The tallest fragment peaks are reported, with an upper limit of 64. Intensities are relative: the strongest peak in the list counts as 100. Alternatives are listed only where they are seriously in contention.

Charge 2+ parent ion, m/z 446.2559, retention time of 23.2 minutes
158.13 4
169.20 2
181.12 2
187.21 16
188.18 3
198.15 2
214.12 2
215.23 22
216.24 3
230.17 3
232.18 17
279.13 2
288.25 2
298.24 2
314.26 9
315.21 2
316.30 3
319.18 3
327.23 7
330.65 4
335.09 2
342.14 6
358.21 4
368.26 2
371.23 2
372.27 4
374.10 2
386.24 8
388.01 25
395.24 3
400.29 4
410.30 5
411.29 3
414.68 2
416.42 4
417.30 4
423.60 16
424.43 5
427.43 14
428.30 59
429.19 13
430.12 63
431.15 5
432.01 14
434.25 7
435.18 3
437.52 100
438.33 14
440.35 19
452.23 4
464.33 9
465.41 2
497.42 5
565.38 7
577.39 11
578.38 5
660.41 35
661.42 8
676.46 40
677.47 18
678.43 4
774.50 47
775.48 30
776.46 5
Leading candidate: RGIIGYNV - 0.99
Molecular formula: C40H66N12O11 | Calculated monoisotopic mass: 890.4974 Da | Mass error: -0.2 ppm | Intensity explained: 44% | Bond coverage: 5 of 7 | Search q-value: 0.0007 | Order not fixed by the main ion series: R1-I3
Peak annotations: y2-NH3 (215.23), y2 (232.18), b3 (327.23), b7^2 (388.01), y3 (395.24), y4-H2O (434.25), p-H2O^2 (437.52), b4 (440.35), y4 (452.23), b5 (497.42), y5 (565.38), b6 (660.41), b7 (774.50), b7 isotope (775.48)

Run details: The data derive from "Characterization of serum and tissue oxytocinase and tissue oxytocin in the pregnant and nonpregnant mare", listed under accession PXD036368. The origin of the sample is Equus caballus. Protease for the digest: trypsin. Spectrometer: Orbitrap Fusion. Expect fragment mass errors of up to 0.5 m/z.